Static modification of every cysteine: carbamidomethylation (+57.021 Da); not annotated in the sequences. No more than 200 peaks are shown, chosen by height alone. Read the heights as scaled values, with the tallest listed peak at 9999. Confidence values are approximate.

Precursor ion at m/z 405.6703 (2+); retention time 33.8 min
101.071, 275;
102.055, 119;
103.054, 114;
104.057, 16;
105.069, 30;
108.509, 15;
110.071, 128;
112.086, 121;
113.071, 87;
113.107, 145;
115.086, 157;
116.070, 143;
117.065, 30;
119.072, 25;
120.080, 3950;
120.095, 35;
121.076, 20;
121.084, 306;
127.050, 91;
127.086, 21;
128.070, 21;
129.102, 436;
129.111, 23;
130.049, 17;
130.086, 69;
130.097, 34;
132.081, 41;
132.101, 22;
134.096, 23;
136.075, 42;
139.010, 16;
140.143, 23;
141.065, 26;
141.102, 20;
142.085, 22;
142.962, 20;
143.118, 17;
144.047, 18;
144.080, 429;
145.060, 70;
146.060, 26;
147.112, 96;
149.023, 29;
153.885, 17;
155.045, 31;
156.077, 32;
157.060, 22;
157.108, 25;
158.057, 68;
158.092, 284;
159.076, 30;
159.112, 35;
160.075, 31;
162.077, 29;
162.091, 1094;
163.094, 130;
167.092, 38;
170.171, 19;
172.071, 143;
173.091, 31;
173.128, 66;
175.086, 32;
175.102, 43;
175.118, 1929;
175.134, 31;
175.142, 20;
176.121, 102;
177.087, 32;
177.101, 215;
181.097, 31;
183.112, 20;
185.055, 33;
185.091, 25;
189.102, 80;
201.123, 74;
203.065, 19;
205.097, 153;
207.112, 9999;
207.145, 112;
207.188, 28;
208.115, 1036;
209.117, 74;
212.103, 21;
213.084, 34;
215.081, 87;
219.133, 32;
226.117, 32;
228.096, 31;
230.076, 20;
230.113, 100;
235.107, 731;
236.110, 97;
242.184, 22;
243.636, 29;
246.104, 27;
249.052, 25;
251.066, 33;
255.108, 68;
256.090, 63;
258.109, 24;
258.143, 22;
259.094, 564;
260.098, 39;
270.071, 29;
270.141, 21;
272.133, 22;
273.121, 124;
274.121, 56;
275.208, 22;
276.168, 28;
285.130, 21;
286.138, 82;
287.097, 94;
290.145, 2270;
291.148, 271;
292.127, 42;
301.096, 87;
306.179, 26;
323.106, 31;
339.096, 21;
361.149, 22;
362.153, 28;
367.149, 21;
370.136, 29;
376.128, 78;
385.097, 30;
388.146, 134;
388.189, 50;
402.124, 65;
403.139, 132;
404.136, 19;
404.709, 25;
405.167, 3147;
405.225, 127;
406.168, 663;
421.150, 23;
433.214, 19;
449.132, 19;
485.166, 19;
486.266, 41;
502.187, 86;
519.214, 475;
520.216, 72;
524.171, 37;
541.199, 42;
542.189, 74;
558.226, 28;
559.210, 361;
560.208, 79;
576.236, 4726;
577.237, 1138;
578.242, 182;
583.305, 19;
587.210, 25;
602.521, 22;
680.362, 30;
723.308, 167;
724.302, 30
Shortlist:
* SFGNDDR: firm, 99%
PTMs: none | Molecular formula: C32H47N11O14 | Precursor error: -5.4 ppm | Bonds covered: 5 of 6 | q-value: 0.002 | Stretches of unproven order: N4-D5
Matched peaks:
| m/z | ion |
|---|---|
| 112.086 | imm(R-NH3) |
| 120.080 | imm(F) |
| 121.084 | imm(F) isotope |
| 129.111 | imm(R) |
| 157.108 | y1-H2O+ |
| 158.092 | y1-NH3+ |
| 172.071 | internal GN |
| 175.118 | y1+ |
| 176.121 | y1+ isotope |
| 177.101 | internal FG-CO |
| 205.097 | internal FG |
| 207.112 | a2+ |
| 208.115 | a2+ isotope |
| 209.117 | a2+ 2nd isotope |
| 230.076 | internal ND |
| 235.107 | b2+ |
| 236.110 | b2+ isotope |
| 272.133 | y2-H2O+ |
| 273.121 | y2-NH3+ |
| 274.121 | b3-H2O+ |
| 287.097 | internal GND |
| 290.145 | y2+ |
| 291.148 | y2+ isotope |
| 292.127 | b3+ |
| 362.153 | y6++ |
| 388.146 | y3-NH3+ |
| 402.124 | internal GNDD |
| 502.187 | y4-NH3+ |
| 519.214 | y4+ |
| 520.216 | y4+ isotope |
| 558.226 | y5-H2O+ |
| 559.210 | y5-NH3+ |
| 560.208 | y5-NH3+ isotope |
| 576.236 | y5+ |
| 577.237 | y5+ isotope |
| 578.242 | y5+ 2nd isotope |
| 723.308 | y6+ |

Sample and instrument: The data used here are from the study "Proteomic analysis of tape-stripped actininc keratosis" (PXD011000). Species of origin: Homo sapiens. The digest was prepared with trypsin. Which instrument and fragmentation? Q Exactive and HCD.